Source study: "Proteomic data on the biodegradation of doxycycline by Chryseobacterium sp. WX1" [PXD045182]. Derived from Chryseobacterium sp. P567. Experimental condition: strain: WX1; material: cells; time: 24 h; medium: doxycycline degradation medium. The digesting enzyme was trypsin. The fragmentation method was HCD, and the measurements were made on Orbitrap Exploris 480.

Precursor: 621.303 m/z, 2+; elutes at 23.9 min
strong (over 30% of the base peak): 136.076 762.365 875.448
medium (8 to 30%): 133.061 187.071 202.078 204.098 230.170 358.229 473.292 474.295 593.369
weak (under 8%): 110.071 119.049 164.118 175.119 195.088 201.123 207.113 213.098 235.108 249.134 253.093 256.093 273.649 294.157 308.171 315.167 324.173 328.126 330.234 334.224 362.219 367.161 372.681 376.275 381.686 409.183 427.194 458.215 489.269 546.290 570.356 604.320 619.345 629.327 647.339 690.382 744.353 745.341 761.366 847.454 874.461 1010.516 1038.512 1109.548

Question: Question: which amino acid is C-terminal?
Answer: Asparagine, N.

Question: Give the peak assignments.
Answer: {"y1 +N": 133.061, "y2 +A": 204.098, "y3 +Y": 367.161, "b1 +[TMT6plex]-Q": 358.229, "b2 +M": 489.269, "b3 +G": 546.290, "b4 +T": 647.339, "b5 +D": 762.365, "b6 +I": 875.448, "b7 +Y": 1038.512, "b8 +A": 1109.548, "y2-17": 187.071, "b4-18": 629.327, "b5-18": 744.353, "b5-17": 745.341, "a1": 330.234, "a4": 619.345, "a6": 847.454, "a7": 1010.516, "internal-YA-28": 207.113, "internal-YA": 235.108, "imm(Y)": 136.076, "cleaved tag": 230.170}

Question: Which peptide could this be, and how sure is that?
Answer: {"[TMT6plex]-QMGTDIYAN": 0.99}

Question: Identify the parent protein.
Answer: Type III pantothenate kinase (coaX, A0A0N0IWV3, Chryseobacterium indologenes), residues 103 to 111 (other genes whose proteins hold it: 1).